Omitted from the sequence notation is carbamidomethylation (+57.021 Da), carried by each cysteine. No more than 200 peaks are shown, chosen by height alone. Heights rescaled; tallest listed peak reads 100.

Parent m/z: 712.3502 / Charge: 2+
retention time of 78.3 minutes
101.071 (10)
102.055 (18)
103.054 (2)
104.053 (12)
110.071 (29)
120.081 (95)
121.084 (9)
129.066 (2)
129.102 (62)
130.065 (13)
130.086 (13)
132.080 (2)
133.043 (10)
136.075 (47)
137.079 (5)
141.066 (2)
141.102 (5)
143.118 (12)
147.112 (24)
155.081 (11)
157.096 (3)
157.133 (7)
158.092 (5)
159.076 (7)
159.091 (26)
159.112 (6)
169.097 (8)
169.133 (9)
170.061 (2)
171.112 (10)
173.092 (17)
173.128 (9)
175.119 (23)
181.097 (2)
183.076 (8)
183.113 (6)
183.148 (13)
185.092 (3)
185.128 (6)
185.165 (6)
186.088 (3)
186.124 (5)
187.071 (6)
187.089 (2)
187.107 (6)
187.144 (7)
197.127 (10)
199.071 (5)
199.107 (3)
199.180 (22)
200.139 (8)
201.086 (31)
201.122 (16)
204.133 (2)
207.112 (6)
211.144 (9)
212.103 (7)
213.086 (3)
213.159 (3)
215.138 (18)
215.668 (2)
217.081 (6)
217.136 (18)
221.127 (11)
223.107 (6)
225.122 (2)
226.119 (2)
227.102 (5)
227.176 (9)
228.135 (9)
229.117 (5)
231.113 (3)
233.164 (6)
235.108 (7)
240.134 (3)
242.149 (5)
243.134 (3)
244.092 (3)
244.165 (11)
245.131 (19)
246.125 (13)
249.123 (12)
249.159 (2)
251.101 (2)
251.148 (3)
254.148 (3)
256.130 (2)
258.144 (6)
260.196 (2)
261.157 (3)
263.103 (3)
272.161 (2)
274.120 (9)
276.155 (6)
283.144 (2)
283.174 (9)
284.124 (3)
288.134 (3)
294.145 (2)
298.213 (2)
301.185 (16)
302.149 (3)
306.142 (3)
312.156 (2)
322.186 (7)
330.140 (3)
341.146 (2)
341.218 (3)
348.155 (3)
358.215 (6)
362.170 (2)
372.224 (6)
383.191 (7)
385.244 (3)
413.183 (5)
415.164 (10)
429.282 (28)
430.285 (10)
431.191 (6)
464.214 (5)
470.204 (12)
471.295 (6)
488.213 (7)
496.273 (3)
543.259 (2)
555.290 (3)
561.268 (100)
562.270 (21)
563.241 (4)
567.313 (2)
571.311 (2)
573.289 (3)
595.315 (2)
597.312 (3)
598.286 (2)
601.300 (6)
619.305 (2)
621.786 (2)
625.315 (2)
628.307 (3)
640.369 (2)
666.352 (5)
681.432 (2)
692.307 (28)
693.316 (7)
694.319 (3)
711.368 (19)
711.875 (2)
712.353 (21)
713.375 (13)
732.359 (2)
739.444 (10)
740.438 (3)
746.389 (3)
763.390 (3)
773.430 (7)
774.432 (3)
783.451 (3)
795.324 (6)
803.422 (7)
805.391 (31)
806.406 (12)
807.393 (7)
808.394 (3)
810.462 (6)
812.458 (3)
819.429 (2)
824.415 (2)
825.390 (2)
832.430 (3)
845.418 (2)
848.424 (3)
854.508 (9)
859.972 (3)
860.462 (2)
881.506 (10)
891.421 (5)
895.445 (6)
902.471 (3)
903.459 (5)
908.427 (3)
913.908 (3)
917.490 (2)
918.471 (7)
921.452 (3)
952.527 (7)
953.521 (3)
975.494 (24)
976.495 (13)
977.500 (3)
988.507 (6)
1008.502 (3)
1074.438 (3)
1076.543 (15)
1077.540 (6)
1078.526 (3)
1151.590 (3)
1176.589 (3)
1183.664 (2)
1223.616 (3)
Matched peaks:
y1 147.112
y2 276.155
y4 464.214
y5 561.268
y6 692.307
y7 805.391
y8 918.471
y9 975.494
y10 1076.543
y11 1223.616
b2 201.086
b3 348.155
b6 619.305
y1-H2O 129.102
y1-NH3 130.086
y2-H2O 258.144
y5-H2O 543.259
b2-H2O 183.076
b3-H2O 330.140
b4-H2O 431.191
b5-H2O 488.213
b6-H2O 601.300
b8-H2O 845.418
a1 102.055
a2 173.092
precursor++ 712.353
int(TGI-H2O) 254.148
int(TGI) 272.161
int(FTG-H2O) 288.134
int(FTG) 306.142
int(ILM) 358.215
int(TGIL) 385.244
int(PGME) 415.164
imm. M 104.053
imm. F 120.081
imm. F 13C 121.084
y5 13C 562.270
y6 13C 693.316
y6 13C2 694.319
y9 13C 976.495
y9 13C2 977.500
y10 13C 1077.540
Candidate: EAFTGILMPGMEK
Estimated confidence: 99%
Modified residues: none | Formula: C63H102N14O19S2 | Error: -2.0 ppm | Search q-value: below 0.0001 | From protein: Enhancer of mRNA-decapping protein 4 (A0A7M7QHE3) | Neutral mass: 1422.686 Da | Stretches of unproven order: E1-A2, G10-M11

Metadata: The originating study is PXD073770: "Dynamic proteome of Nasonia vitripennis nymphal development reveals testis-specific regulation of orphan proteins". The biological source of the sample is Nasonia vitripennis. Proteolysis: trypsin. The instrument was Q Exactive HF.